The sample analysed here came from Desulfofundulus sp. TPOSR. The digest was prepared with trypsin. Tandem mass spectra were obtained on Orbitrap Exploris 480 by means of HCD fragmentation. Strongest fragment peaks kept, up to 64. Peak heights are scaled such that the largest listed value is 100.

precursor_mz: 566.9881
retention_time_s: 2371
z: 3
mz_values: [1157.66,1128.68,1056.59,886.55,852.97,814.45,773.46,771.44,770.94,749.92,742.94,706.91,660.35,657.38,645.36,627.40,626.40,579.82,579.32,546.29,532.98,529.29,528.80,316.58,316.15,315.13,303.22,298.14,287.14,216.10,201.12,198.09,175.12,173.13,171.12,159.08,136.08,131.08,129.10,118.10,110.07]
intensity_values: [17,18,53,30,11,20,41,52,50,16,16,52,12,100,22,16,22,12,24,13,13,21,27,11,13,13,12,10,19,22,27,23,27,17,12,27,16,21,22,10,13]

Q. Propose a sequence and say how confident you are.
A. ASGAVGQEILKVLEER
Posterior probability: 0.99

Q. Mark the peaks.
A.
  131.08 a2
  159.08 b2
  171.12 internal-AV
  175.12 y1
  198.09 b3-H2O
  216.10 b3
  287.14 b4
  546.29 y4
  645.36 y5
  657.38 y11++
  706.91 y12++
  770.94 y14++
  771.44 y14++ iso1
  773.46 y6
  814.45 y15++
  886.55 y7
  1128.68 y9